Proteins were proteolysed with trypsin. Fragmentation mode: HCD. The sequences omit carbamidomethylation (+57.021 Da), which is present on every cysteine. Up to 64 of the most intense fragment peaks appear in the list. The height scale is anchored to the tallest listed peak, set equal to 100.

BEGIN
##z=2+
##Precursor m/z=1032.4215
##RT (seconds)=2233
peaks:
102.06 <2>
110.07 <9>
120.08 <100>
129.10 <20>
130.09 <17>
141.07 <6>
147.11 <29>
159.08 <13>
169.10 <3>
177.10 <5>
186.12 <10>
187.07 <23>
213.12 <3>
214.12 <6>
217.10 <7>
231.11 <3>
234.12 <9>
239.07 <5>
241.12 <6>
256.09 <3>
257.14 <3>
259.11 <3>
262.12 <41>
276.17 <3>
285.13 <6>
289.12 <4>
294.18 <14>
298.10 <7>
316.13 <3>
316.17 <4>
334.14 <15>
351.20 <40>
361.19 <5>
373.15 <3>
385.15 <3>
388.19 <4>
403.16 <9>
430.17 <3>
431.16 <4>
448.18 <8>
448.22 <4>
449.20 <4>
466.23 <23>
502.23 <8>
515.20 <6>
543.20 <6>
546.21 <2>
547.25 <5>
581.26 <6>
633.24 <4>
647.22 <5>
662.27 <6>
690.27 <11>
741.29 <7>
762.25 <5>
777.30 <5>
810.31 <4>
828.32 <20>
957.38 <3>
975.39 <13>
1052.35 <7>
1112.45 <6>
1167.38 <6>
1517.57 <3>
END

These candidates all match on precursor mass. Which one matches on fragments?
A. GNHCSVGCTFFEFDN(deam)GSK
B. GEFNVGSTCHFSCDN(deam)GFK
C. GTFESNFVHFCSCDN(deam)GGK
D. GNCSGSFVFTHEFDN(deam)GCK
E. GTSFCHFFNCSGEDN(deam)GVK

Which one? B, GEFNVGSTCHFSCDN(deam)GFK.

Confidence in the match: 99%
Fragment ions:
  147.11 y1+
  294.18 y2+
  351.20 y3+
  466.23 y4+
  581.26 y5+
  741.29 y6+
  828.32 y7+
  975.39 y8+
  1112.45 y9+
  1517.57 y13+
  187.07 b2+
  334.14 b3+
  448.18 b4+
  547.25 b5+
  662.27 b12++
  129.10 y1-H2O+
  130.09 y1-NH3+
  276.17 y2-H2O+
  448.22 y4-H2O+
  449.20 y4-NH3+
  810.31 y7-H2O+
  957.38 y8-H2O+
  316.13 b3-H2O+
  430.17 b4-H2O+
  431.16 b4-NH3+
  159.08 a2+
  186.12 int. NV-CO
  214.12 int. NV
  234.12 int. FN-CO
  257.14 int. HF-CO
  262.12 int. FN
  285.13 int. HF
  298.10 int. CH
  361.19 int. FNV
  546.21 int. TCHF
  102.06 imm(E)
  110.07 imm(H)
  120.08 imm(F)